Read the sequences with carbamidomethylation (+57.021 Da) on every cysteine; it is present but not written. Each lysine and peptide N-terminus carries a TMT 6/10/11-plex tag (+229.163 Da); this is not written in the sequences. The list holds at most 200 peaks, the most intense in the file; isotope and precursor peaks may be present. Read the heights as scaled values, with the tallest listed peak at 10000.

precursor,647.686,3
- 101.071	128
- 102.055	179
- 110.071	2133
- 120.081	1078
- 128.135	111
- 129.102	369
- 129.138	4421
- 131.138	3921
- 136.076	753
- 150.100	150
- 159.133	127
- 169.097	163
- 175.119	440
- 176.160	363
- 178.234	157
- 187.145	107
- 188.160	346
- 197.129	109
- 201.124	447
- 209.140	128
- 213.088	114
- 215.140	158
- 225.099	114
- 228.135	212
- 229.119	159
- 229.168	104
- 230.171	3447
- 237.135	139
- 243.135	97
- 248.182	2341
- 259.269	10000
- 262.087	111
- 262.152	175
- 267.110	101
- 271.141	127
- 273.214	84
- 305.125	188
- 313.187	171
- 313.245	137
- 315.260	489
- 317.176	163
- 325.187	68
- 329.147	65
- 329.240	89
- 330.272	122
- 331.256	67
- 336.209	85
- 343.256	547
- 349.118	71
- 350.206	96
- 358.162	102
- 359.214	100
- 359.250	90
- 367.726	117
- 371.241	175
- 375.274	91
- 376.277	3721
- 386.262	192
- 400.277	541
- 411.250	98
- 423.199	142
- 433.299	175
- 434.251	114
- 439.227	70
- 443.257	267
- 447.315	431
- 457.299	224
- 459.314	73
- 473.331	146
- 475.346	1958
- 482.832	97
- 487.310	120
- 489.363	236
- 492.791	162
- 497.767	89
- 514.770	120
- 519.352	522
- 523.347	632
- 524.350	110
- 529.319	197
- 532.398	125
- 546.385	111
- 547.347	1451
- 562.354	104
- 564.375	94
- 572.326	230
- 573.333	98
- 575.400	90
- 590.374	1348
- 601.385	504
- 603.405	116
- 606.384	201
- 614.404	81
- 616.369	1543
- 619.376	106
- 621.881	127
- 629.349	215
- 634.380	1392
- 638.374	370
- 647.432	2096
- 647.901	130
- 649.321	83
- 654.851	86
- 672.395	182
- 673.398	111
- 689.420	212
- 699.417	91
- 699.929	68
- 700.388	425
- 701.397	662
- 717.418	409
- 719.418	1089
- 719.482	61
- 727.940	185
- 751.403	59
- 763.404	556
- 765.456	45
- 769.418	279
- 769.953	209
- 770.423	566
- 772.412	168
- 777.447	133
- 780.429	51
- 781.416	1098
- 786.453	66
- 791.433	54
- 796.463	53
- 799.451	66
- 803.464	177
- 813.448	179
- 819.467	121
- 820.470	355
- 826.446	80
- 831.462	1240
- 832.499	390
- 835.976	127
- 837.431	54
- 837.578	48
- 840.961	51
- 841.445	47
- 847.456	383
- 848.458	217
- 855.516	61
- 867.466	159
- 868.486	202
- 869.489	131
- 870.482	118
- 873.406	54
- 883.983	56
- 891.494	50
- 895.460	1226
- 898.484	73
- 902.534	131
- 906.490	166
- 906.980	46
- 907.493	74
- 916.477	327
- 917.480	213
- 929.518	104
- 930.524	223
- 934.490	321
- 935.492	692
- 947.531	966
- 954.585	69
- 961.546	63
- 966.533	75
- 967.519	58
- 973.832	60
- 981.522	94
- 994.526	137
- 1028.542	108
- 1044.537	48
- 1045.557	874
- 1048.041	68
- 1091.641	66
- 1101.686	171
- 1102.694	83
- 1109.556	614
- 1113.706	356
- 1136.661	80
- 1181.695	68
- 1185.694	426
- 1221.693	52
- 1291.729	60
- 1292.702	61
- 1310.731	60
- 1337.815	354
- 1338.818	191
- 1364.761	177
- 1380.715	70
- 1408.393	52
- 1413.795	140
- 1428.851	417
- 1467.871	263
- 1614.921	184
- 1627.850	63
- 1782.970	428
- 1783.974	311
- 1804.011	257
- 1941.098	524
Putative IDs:
- LGFSM[Oxidation]NVDLEDVK	secure, 99%
Chemical formula: C80[13C]8H143N17[15N]2O27S | Monoisotopic mass: 1940.0331 Da | Cleavages seen: 12 of 12 | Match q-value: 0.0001 | Source protein: Homoserine dehydrogenase (hom, P19582) | Protein's organism: Bacillus subtilis
Interpreted peaks: y1 at 376.277 | y2 at 475.346 | y3 at 590.374 | y4 at 719.418 | y5 at 832.499 | y6 at 947.531 | b1 at 343.256 | b2 at 400.277 | b3 at 547.347 | b4 at 634.380 | b5 at 781.416 | b6 at 895.460 | b7 at 994.526 | b8 at 1109.556 | y1-17 at 359.250 | y6-18 at 929.518 | b4-18 at 616.369 | b5-64 at 717.418 | b5-18 at 763.404 | b6-64 at 831.462 | b7-64 at 930.524 | b8-64 at 1045.557 | a1 at 315.260 | a3 at 519.352 | a4 at 606.384 | a6 at 867.466 | a7 at 966.533 | NVD internal at 329.147 | SM[Oxidation]N internal at 349.118 | DLE internal at 358.162 | imm(E) at 102.055 | imm(F) at 120.081 | cleaved tag at 230.171 | reporter at 128.135 | reporter at 129.138 | reporter at 131.138

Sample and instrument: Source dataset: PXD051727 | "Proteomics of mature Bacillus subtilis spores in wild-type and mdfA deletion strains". Biological source: Bacillus subtilis PY79. Sample details: strain: PY79; material: mature spores; extract: high pH reversed-phase peptide fraction; fraction: 5. Proteins were cut into peptides with trypsin. Spectra were acquired on Orbitrap Fusion.